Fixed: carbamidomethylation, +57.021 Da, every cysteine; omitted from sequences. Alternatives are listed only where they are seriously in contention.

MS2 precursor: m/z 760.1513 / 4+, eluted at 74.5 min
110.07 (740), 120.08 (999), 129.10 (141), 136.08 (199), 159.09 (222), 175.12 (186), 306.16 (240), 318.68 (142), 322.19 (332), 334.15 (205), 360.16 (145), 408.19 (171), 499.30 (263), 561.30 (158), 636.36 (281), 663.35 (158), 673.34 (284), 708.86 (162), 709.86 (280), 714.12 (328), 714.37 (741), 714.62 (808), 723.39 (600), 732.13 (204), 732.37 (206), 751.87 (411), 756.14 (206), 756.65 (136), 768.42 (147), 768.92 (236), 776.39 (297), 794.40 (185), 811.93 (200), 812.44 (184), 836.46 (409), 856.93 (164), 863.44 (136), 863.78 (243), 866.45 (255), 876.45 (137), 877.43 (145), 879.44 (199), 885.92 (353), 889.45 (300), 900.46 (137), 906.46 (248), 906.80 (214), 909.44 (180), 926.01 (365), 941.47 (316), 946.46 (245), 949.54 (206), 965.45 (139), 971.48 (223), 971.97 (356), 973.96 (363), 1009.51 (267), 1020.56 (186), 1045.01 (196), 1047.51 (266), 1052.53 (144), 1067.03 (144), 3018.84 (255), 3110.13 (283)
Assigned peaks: 110.07 -> imm H, 120.08 -> imm F, 159.09 -> imm W, 175.12 -> y1, 318.68 -> y6 2+, 322.19 -> b3, 499.30 -> y5, 636.36 -> y6, 663.35 -> y12 2+, 673.34 -> y18 3+, 714.12 -> y25 4+, 714.37 -> y25 4+ 13C, 723.39 -> y7, 751.87 -> b13 2+, 768.42 -> y14 2+, 768.92 -> y14 2+ 13C, 776.39 -> b7-H2O, 794.40 -> b7, 811.93 -> y15 2+, 856.93 -> b15 2+, 863.44 -> y23 3+, 863.78 -> y23 3+ 13C, 876.45 -> y16 2+, 971.48 -> b17 2+, 971.97 -> b17 2+ 13C, 1009.51 -> y18 2+, 1020.56 -> b9, 1045.01 -> b18 2+
Proposed sequence: LAHQSWALLHEESPLNN(deam)FLLSHGPGIR
P(correct): 0.55
Alternative assignments: LAHQSWALLHEESPLN(deam)NFLLSHGPGIR, probability 0.45
Same sequence; the site is what is uncertain.
Source protein: GDP-fucose protein O-fucosyltransferase 4 (Fut11, Q8BHC9)
Protein positions: 133-159

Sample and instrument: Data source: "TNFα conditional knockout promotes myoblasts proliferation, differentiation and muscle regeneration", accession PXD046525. In terms of species, the sample is from Mus musculus. The sample: material: primary myoblasts; genotype: floxed control (Tnf flox); time: 2 days differentiation; extract: cytoplasmic protein fraction. The digest was prepared with trypsin. Instrument: Orbitrap Exploris 480; fragmentation: HCD.